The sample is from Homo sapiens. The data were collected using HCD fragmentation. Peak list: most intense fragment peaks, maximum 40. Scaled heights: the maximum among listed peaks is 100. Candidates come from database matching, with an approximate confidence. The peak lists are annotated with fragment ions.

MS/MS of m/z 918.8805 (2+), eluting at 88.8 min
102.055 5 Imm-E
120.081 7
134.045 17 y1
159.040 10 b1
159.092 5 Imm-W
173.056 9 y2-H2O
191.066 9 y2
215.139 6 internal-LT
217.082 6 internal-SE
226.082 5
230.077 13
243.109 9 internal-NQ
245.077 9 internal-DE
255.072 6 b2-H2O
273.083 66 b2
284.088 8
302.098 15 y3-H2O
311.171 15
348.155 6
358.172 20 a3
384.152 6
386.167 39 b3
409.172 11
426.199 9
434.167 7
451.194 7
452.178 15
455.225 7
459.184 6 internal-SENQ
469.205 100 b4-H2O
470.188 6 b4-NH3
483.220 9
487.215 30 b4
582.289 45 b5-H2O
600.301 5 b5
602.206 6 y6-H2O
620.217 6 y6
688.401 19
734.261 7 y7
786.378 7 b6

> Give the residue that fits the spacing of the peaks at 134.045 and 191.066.
The gap is 57.021, which matches glycine (G), residue mass 57.021.

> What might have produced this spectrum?
- [+43.0058]-DNLTLWTSENQGDEGD [99%]